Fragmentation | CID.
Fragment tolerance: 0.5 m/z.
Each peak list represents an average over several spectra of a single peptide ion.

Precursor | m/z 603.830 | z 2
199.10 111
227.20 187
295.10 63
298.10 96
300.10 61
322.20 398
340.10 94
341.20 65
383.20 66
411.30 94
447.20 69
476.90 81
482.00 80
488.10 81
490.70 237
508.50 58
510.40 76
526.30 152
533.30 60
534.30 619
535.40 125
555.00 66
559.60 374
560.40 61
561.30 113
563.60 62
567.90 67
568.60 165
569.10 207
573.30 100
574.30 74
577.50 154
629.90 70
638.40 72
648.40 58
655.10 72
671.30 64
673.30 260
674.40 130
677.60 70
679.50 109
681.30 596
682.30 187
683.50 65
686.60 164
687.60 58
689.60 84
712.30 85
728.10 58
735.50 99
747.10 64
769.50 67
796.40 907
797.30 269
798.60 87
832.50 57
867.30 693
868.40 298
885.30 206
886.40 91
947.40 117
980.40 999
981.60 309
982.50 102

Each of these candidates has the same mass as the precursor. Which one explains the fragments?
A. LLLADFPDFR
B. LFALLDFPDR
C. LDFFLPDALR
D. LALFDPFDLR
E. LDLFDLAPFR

Best fit: A
Matched b and y ions by option: 14 for A, 2 for B, 0 for C, 2 for D and 3 for E.

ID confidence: very high, 99%
Fragment annotation:
ion	m/z
y2	322.20
y4	534.30
y5	681.30
y6	796.40
y7	867.30
y8	980.40
y8++	490.70
b2	227.20
b3	340.10
b4	411.30
b5	526.30
b6	673.30
b8	885.30
a2	199.10
a4	383.20
y4 iso1	535.40
b6 iso1	674.40
y5 iso1	682.30
y6 iso1	797.30
y7 iso1	868.40
b8 iso1	886.40
y8 iso1	981.60